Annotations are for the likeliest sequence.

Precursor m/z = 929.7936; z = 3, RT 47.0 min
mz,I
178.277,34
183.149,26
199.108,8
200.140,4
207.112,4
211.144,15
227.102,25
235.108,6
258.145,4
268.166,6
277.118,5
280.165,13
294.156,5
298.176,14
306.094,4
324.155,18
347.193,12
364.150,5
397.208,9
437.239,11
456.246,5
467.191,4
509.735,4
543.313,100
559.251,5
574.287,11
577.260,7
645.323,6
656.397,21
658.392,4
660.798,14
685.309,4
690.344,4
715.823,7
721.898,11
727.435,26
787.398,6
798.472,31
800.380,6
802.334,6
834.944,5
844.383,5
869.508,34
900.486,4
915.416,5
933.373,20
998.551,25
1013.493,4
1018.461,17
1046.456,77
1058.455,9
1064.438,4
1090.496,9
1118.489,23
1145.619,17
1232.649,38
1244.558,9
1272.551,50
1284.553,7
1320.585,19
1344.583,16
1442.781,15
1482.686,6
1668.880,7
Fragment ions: y(3) at 347.193; y(5) at 543.313; y(6) at 656.397; y(7) at 727.435; y(8) at 798.472; y(9) at 869.508; y(10) at 998.551; y(11) at 1145.619; y(12) at 1232.649; y(14) at 1442.781; y(14)^2+ at 721.898; y(16) at 1668.880; y(16)^2+ at 834.944; y(2)-H2O at 258.145; int. PVA at 268.166; int. PIS-H2O at 280.165; int. PIS at 298.176; int. PEP at 324.155; int. SFE at 364.150; int. PVAE at 397.208; int. LPEP at 437.239; int. PISFE at 574.287; int. PISFEA at 645.323
Ranked matches:
* MAC[+57.0215]PRDQM[+15.9949]LPEPISFEAAAIPVAEK 0.75
* M[+15.9949]AC[+57.0215]PRDQMLPEPISFEAAAIPVAEK 0.15
Source protein: Transcription regulator protein BACH2 (BACH2, Q9BYV9)
Residues: 178-202
Taxon: Homo sapiens

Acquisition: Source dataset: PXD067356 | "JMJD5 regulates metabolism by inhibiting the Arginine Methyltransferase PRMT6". Species listed for the study: Homo sapiens and Mus musculus. The protease here was trypsin. The instrument was Orbitrap Fusion Lumos, and the fragmentation method was HCD.